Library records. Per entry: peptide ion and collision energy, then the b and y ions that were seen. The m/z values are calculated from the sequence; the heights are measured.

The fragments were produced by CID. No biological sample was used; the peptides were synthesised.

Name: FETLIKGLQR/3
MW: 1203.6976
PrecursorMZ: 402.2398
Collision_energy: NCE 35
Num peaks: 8
277.118 25 b2
301.193 4 y5²⁺
357.735 7 y6²⁺
366.718 2 b6²⁺
414.277 7 y7²⁺
464.801 100 y8²⁺
473.283 9 y4
529.322 16 y9²⁺

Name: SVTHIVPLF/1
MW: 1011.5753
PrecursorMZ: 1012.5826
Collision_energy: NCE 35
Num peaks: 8
425.214 9 b4
475.292 2 y4
538.298 33 b5
637.367 100 b6
725.434 4 y6
734.420 1 b7
826.482 2 y7
847.504 16 b8

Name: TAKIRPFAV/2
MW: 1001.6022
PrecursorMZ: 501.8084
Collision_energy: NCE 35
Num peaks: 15
173.092 3 b2
189.123 1 y2
301.187 4 b3
407.750 12 b7²⁺
414.271 15 b4
415.766 100 y7²⁺
433.245 11 y4
443.269 25 b8²⁺
451.285 15 y8²⁺
570.372 15 b5
589.346 30 y5
702.430 54 y6
814.493 2 b7
830.525 17 y7
885.531 4 b8